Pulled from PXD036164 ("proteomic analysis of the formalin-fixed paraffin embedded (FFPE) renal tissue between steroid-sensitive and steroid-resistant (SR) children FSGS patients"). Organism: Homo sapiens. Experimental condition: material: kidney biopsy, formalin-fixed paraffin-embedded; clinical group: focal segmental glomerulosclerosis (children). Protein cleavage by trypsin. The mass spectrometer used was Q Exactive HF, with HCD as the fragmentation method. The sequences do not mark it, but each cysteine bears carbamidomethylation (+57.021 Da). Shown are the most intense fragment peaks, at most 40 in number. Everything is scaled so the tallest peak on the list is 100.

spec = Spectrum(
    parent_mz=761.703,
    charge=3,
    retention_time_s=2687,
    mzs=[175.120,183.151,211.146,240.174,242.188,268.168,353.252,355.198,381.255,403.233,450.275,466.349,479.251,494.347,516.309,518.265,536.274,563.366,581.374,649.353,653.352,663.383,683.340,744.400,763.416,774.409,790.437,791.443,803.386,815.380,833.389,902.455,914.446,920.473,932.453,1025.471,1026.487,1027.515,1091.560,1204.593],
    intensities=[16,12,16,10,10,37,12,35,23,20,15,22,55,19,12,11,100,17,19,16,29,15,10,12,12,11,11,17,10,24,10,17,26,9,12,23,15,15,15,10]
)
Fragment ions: 175.12 -> y1 +R | 653.35 -> y5 | 1025.47 -> y8 +PCD
Call: SPSPGYPLVCVTPCDPHFPR 60%
Measured neutral mass: 2282.087 Da